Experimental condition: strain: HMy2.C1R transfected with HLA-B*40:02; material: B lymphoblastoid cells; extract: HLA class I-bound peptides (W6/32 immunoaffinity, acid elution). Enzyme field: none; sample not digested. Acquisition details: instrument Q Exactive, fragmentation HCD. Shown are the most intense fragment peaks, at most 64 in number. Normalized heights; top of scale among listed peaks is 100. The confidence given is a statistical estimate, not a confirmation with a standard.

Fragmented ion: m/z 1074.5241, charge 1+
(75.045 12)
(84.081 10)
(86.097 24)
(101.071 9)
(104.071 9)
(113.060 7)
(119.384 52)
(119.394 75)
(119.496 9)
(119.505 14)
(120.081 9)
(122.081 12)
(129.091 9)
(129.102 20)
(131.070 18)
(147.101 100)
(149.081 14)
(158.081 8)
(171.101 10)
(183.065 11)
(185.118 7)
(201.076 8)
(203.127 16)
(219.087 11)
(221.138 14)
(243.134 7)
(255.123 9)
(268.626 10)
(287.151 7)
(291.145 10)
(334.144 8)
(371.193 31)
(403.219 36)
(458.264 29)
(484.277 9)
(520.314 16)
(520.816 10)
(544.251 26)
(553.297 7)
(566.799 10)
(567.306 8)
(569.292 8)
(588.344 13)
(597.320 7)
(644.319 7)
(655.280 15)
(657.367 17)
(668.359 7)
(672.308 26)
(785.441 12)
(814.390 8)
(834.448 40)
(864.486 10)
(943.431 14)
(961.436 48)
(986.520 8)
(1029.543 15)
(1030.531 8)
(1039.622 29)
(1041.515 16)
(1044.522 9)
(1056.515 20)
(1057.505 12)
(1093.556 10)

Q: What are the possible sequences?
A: LEQLSQDEL (90%)

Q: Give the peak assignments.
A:
  86.097 imm(L/I)
  101.071 imm(Q)
  243.134 b2
  371.193 b3
  484.277 b4
  553.297 b5-H2O
  814.390 b7
  943.431 b8
  961.436 y8
  1056.515 prec-H2O
  1057.505 prec-NH3

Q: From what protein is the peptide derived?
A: NACHT, LRR and PYD domains-containing protein 2 (NLRP2, Q9NX02), residues 15 to 23 (other genes whose proteins hold it: 1).